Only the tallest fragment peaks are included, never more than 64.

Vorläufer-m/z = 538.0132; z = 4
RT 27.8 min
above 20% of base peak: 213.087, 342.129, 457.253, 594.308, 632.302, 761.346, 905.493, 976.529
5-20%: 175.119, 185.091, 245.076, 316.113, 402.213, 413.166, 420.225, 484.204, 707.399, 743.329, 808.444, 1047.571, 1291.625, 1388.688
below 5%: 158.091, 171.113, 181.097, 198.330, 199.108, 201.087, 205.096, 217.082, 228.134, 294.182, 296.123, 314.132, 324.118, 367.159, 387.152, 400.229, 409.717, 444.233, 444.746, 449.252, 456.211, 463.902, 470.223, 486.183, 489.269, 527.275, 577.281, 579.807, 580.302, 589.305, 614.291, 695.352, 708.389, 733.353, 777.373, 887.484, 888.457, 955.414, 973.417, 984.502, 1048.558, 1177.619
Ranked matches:
1. KFGSPDEPDEAAPTLHGPQR [99%]
Molecular formula: C93H141N27O32
Error: +0.0 ppm
Matched intensity: 93%
Cleavages seen: 14 of 19
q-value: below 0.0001
Organism: Sordaria macrospora
Observed mass: 2148.024 Da
Fragment assignments: y1+ at 175.119, y3+ at 400.229, y4+ at 457.253, y5+ at 594.308, y6+ at 707.399, y7+ at 808.444, y8+ at 905.493, y9+ at 976.529, y10+ at 1047.571, y12+ at 1291.625, y13+ at 1388.688, y16+++ at 577.281, b4+ at 420.225, b6+ at 632.302, b7+ at 761.346, b9+ at 973.417, y1-NH3+ at 158.091, y8-H2O+ at 887.484, y8-NH3+ at 888.457, y8-NH3++ at 444.746, y11-H2O++ at 579.807, y11-NH3++ at 580.302, b4-H2O+ at 402.213, b6-H2O+ at 614.291, b7-H2O+ at 743.329, b9-H2O+ at 955.414, a7+ at 733.353, internal-PT-CO at 171.113, internal-PT-H2O at 181.097, internal-SP at 185.091, internal-PT at 199.108, internal-EA at 201.087, internal-FG at 205.096, internal-PD at 213.087, internal-DE-CO at 217.082, internal-DE at 245.076, internal-DEA at 316.113, internal-PDE-H2O at 324.118, internal-PDE at 342.129, internal-DEAA at 387.152, internal-PDEA at 413.166, internal-PTLH at 449.252, internal-PDEAA at 484.204

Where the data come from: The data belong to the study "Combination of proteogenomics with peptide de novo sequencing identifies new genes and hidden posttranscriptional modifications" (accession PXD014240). The sample derives from Sordaria macrospora. Experimental condition: strain: R19027 (wild type); genotype: wild type; genome: PRJNA391581; material: mycelium; time: 7 days; medium: BMM liquid medium; method: trypsin digestion, pH 8. Cleaved with trypsin.